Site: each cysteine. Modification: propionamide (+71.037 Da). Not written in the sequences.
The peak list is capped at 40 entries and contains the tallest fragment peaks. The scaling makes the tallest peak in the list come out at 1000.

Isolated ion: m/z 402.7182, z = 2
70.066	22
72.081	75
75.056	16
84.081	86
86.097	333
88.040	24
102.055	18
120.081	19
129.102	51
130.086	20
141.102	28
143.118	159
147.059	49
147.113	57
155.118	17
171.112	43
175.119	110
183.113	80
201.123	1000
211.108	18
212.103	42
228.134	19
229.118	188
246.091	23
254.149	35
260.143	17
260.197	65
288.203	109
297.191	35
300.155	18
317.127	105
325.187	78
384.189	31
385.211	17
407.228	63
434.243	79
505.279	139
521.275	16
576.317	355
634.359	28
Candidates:
* DLAACIK [98%]
PTMs: only the fixed ones
Elemental formula: C34H61N9O11S
Monoisotopic mass: 803.4211 Da
Error: +0.9 ppm
Matched intensity: 69%
Cleavages seen: 5 of 6
Protein match: Isocitrate dehydrogenase [NADP] cytoplasmic (IDH1, Q9XSG3)
Position in protein: 375-381
Order taken from the database: D1-L2
Peak annotations: imm(K-17) 84.081 | imm(L/I) 86.097 | a1 88.040 | y1-18 129.102 | y1-17 130.086 | y1 147.113 | a2 201.123 | b2-18 211.108 | b2 229.118 | internal AC 246.091 | y2 260.197 | b3 300.155 | internal AAC 317.127 | y3 434.243 | y4 505.279 | y5 576.317

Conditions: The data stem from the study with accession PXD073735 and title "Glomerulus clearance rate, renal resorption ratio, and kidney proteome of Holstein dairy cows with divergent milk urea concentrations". Species of origin: Bos taurus. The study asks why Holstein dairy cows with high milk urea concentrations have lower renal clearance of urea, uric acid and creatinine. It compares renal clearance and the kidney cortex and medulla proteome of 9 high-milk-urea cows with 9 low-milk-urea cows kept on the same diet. Sample conditions: strain: German Holstein; material: kidney cortex and medulla; medium: total mixed ration, 15% crude protein. The sample was digested using trypsin. The measurements were made on Q Exactive HF.